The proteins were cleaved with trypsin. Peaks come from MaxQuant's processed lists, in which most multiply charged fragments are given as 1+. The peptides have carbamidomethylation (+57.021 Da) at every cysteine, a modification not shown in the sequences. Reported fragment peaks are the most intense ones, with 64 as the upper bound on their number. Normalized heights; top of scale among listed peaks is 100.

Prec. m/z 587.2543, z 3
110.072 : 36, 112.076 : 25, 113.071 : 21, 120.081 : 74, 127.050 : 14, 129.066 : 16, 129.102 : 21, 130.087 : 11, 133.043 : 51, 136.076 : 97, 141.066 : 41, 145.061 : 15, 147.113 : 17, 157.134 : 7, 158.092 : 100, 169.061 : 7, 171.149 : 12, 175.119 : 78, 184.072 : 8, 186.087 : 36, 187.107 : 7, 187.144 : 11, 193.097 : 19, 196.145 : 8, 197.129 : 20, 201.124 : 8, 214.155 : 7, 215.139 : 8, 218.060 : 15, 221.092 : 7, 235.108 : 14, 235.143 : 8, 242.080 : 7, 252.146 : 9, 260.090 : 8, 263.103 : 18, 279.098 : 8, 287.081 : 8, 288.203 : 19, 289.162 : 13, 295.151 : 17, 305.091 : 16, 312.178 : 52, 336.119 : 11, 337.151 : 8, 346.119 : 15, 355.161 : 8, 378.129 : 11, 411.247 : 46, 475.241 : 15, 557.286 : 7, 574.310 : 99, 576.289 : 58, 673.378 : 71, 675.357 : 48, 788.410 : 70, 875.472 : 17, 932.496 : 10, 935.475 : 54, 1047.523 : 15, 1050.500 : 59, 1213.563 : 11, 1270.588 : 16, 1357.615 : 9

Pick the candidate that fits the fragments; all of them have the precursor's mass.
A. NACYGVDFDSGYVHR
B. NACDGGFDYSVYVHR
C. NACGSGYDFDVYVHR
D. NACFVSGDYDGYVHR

Candidate C, NACGSGYDFDVYVHR. For the b and y ions, the match counts are 6 for A, 7 for B, 13 for C and 6 for D.

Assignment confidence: confident, 99%
Ion assignments: 110.072: imm. H, 120.081: imm. F, 127.050: internal GS-H2O, 133.043: imm. C(cam), 136.076: imm. Y, 145.061: internal GS, 158.092: a2, 169.061: b2-NH3, 175.119: y1, 186.087: b2, 193.097: internal GY-CO, 218.060: internal CG, 221.092: internal GY, 235.108: internal DF-CO, 263.103: internal DF, 279.098: internal YD, 287.081: internal CGS-H2O, 295.151: y2-NH3, 305.091: internal CGS, 312.178: y2, 336.119: internal GYD, 346.119: b3, 378.129: internal DFD, 411.247: y3, 557.286: y4-NH3, 574.310: y4, 673.378: y5, 788.410: y6, 935.475: y7, 1050.500: y8, 1213.563: y9, 1270.588: y10, 1357.615: y11